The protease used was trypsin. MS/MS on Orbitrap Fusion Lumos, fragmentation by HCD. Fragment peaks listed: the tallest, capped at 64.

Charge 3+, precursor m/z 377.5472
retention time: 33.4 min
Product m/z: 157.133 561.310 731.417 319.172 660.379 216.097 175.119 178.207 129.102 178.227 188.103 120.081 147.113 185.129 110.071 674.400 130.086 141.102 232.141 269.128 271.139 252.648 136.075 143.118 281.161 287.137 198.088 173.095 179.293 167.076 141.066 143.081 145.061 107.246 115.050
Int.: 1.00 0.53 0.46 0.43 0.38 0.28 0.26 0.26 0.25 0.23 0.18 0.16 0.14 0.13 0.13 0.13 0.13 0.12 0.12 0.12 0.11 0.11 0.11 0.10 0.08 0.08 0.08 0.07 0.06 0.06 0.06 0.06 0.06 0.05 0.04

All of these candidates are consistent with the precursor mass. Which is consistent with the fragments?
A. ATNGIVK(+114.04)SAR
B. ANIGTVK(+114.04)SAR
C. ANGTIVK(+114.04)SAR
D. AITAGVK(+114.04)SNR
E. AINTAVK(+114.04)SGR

Which one? E, AINTAVK(+114.04)SGR.

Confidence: 0.99
Peak identities:
ion	m/z
a2+	157.133
y4+	561.310
y6+	731.417
y3+	319.172
y5+	660.379
NT internal	216.097
y1+	175.119
NT-CO internal	188.103
b2+	185.129
y2+	232.141
y4++	281.161
NTA internal	287.137
NT-H2O internal	198.088
SG internal	145.061